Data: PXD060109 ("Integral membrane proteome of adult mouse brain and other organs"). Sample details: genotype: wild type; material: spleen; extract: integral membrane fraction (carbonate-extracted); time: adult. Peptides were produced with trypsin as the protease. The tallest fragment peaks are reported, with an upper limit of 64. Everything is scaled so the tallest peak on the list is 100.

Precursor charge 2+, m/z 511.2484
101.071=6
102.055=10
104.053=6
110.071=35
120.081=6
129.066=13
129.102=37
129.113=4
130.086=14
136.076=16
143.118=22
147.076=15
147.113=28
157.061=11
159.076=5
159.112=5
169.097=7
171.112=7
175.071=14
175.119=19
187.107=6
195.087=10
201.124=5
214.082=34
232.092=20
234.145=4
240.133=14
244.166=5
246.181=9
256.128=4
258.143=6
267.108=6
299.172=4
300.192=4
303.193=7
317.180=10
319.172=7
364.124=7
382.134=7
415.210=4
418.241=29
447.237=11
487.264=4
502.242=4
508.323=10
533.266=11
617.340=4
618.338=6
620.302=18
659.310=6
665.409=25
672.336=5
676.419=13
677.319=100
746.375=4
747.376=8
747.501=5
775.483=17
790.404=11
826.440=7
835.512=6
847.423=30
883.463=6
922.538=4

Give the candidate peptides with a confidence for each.
  SSGLGSDVGSR [confident]

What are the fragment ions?
129.11 is immonium R, 143.12 is internal GL-CO, 147.08 is a2, 157.06 is b2-H2O, 171.11 is internal GL, 175.07 is b2, 175.12 is y1, 214.08 is b3-H2O, 232.09 is b3, 240.13 is internal SGL-H2O, 258.14 is internal SGL, 319.17 is y3, 415.21 is y9-H2O²⁺, 418.24 is y4, 502.24 is precursor-H2O²⁺, 533.27 is y5, 620.30 is y6, 659.31 is y7-H2O, 677.32 is y7, 790.40 is y8, 847.42 is y9